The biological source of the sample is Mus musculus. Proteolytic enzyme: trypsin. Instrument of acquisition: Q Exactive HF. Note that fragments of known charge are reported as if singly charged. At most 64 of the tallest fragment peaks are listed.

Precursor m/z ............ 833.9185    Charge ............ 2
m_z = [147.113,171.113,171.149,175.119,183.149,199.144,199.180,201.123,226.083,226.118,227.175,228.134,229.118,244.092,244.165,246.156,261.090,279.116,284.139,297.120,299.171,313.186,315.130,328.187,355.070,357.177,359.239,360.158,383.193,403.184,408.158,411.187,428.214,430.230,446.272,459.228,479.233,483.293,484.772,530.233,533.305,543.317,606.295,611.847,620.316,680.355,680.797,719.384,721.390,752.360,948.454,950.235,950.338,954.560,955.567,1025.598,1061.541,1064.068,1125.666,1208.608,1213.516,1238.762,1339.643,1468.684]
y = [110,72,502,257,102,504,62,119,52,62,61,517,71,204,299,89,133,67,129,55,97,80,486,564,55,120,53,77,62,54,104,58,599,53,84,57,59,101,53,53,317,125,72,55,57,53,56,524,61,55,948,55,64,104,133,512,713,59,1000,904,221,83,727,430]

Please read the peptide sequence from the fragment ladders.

In neutral form, the 2+ precursor at m/z 833.9185 has a mass of 1665.822 Da.

Here is the y series, read from the C-terminus and starting from water plus a proton (19.018):
y1 175.119: +156.101 = R
y2 246.156: +71.037 = A
y3 359.239: +113.083 = L/I
y4 446.272: +87.033 = S
y5 533.305: +87.033 = S
y? 1061.541: +528.236 = a stretch of undetermined residues
y? 1208.608: +147.067 = F
y? 1339.643: +131.035 = M
y? 1468.684: +129.041 = E
Remainder from the last y ion to MH+: 198.15 = a mass that would fit V + V

b fragments, read from the N-terminus, starting with one proton (1.007):
b2 199.144: +198.137 = a mass that would fit V + V
b3 328.187: +129.043 = E
b4 459.228: +131.041 = M
b5 606.295: +147.067 = F
b6 719.384: +113.089 = L/I
b8 948.454: +229.070 = a gap that fits D + N (order open)

Between the cleavages of b 948.454 and y 533.305, by the precursor mass: 186.08 = W

Combined: [198.137 Da]EMFL[229.070 Da]WSSLAR. These steps give only the mass of each gap. L = Leu or Ile.

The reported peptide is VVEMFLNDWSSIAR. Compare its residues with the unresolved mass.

VV weighs 198.137, for the gap of 198.137.
ND weighs 229.070, for the gap of 229.070.
Whole peptide: calculated 1665.818 Da, measured 1665.822.

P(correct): 0.99
Matched peaks:
  948.454 b8
  1208.608 y10
  1339.643 y11
  1061.541 y9
  328.187 b3
  719.384 b6
  228.134 internal LN
  199.144 b2
  171.149 a2
  1468.684 y12
  533.305 y5
  175.119 y1
  261.090 internal EM
  201.123 internal SI
  408.158 internal EMF
  246.156 y2
  446.272 y4
  360.158 internal VEM
  606.295 b5
  229.118 internal VE
  279.116 internal MF
  459.228 b4
  359.239 y3